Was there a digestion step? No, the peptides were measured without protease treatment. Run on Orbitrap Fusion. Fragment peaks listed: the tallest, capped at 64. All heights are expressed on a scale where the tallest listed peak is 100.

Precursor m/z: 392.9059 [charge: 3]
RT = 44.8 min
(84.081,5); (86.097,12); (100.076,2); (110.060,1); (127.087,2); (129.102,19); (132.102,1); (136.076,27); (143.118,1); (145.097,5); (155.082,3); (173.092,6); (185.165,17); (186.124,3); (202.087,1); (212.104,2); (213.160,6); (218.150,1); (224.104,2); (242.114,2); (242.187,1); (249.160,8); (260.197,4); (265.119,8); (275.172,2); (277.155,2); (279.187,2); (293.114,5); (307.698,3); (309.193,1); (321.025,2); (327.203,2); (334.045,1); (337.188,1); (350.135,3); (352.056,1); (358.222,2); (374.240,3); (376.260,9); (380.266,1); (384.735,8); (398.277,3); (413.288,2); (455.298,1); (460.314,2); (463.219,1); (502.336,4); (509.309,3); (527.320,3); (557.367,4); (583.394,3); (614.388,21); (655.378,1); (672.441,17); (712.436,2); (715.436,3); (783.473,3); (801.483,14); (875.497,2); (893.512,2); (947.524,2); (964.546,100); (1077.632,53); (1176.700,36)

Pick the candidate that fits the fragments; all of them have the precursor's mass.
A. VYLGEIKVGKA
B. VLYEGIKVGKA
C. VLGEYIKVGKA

B = VLYEGIKVGKA. Count the b and y ions that match: 6 for A, 9 for B and 7 for C.

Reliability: high
Fragment ions:
218.150: y2
275.172: y3
374.240: y4
502.336: y5
672.441: y7
801.483: y8
964.546: y9
1077.632: y10
213.160: b2
783.473: y8-H2O
947.524: y9-NH3
185.165: a2
1176.700: precursor
186.124: internal GK
242.187: internal IK
249.160: internal LY-CO
265.119: internal YE-CO
277.155: internal LY
293.114: internal YE
350.135: internal YEG
398.277: internal GIKV
413.288: internal KVGK
463.219: internal LYEG
84.081: Imm-K-NH3
86.097: Imm-L/I
136.076: Imm-Y